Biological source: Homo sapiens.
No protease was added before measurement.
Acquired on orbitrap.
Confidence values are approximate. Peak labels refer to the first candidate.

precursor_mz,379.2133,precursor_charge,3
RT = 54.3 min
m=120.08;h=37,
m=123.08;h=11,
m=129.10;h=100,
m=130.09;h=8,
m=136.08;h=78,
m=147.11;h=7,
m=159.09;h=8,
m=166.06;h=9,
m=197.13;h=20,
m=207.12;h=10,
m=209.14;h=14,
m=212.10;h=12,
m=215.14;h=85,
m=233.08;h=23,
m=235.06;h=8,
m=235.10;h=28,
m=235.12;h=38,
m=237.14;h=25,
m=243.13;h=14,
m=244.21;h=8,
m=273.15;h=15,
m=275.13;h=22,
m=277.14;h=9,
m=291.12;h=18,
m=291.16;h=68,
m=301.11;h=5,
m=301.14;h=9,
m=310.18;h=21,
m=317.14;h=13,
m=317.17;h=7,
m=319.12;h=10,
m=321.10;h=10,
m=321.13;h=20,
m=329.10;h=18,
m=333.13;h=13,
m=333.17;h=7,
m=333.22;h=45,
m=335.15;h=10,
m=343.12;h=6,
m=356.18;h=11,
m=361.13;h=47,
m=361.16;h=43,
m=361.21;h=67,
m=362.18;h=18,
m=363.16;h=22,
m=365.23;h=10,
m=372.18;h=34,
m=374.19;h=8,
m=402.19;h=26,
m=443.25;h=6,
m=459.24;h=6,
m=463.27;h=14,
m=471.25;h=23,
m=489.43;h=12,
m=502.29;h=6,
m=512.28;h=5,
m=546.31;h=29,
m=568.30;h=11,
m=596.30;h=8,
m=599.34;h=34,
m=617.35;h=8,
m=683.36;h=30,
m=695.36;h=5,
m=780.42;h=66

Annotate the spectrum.
mz,ion
310.18,y2+
546.31,y4+
683.36,y5+
780.42,y6+
243.13,b2+
215.14,a2+
365.23,int. HVK
372.18,int. PHH
374.19,int. HHV
471.25,int. PHHV
502.29,int. HHVK
599.34,int. PHHVK
136.08,imm. Y

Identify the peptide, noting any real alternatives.
IELPHHVKY
Reliability: 99%

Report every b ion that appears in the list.
b2.

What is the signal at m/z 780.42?
Assignment for m/z 780.42: y6+, i.e. the last 6 residues (PHHVKY), charge 1+.

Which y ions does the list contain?
y2, y4, y5 and y6.